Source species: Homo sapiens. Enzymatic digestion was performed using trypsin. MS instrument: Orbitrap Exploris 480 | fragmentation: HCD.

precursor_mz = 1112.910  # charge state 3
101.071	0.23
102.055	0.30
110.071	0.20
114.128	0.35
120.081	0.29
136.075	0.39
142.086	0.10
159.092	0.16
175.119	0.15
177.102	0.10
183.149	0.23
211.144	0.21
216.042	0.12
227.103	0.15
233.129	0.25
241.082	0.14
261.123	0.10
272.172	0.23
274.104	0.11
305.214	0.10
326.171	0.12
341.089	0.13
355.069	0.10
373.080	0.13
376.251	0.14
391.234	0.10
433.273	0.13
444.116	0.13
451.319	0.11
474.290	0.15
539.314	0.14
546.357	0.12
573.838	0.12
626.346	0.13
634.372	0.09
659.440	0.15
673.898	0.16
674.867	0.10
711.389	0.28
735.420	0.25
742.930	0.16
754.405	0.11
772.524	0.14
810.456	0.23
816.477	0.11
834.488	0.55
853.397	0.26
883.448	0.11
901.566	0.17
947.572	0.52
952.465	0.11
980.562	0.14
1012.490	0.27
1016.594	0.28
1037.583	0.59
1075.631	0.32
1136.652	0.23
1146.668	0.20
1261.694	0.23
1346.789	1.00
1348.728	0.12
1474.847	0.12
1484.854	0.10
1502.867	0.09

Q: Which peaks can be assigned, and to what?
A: 175.119 -> y_1; 711.389 -> y_6; 810.456 -> y_7; 980.562 -> y_9; 1037.583 -> y_10; 1136.652 -> y_11; 1346.789 -> y_13; 673.898 -> y_13++; 1474.847 -> y_14; 634.372 -> b_3; 735.420 -> b_4; 834.488 -> b_5; 947.572 -> b_6; 1075.631 -> b_7; 1146.668 -> b_8; 1261.694 -> b_9; 1348.728 -> b_10; 816.477 -> b_5-H2O; 183.149 -> int. PL-CO; 211.144 -> int. PL; 274.104 -> int. ADS; 355.069 -> int. EY(+79.97)-H2O; 373.080 -> int. EY(+79.97); 444.116 -> int. AEY(+79.97); 101.071 -> imm(Q); 102.055 -> imm(E); 110.071 -> imm(H); 136.075 -> imm(Y); 216.042 -> imm(Y(ph)); 305.214 -> intact tag

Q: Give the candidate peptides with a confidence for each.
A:
1. (+304.21)-EVTTVLQADSAEY(+79.97)AQPLVGGIVGTLHQR [98%]

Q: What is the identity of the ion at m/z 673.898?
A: m/z 673.898, ion y_13++, the last 13 residues (PLVGGIVGTLHQR), charge 2+.

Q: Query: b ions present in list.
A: b3, b4, b5, b6, b7, b8, b9 and b10.